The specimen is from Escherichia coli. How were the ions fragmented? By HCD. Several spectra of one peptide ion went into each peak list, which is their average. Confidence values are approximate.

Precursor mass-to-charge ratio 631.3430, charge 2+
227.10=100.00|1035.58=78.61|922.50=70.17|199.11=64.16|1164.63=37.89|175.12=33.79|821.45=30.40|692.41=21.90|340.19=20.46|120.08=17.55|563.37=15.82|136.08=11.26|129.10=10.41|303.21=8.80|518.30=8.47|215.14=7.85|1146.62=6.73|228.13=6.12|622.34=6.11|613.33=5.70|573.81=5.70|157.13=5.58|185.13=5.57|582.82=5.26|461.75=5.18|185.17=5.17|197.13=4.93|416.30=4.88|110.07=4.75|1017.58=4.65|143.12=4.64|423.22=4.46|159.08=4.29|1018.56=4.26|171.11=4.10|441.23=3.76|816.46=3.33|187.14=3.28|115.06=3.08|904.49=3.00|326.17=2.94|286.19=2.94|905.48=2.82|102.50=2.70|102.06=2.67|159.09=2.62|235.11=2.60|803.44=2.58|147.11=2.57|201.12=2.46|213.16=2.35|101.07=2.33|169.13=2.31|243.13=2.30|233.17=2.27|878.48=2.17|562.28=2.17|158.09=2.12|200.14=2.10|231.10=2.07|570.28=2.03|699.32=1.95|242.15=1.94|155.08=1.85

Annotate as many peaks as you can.
mz,ion
175.12,y(1)
303.21,y(2)
416.30,y(3)
563.37,y(4)
692.41,y(5)
821.45,y(6)
922.50,y(7)
461.75,y(7)²⁺
1035.58,y(8)
518.30,y(8)²⁺
1164.63,y(9)
582.82,y(9)²⁺
227.10,b(2)
340.19,b(3)
441.23,b(4)
570.28,b(5)
699.32,b(6)
158.09,y(1)-NH3
286.19,y(2)-NH3
803.44,y(6)-H2O
904.49,y(7)-H2O
905.48,y(7)-NH3
1017.58,y(8)-H2O
1018.56,y(8)-NH3
1146.62,y(9)-H2O
573.81,y(9)-H2O²⁺
423.22,b(4)-H2O
199.11,a(2)
622.34,parent-H2O²⁺
187.14,int. LT-CO
197.13,int. LT-H2O
215.14,int. LT
231.10,int. TE
243.13,int. EL
102.06,imm. E
120.08,imm. F

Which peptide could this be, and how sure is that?
1. PELTEEFIKR (confident, 99%)

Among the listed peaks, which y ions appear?
y1, y2, y3, y4, y5, y6, y7, y8 and y9.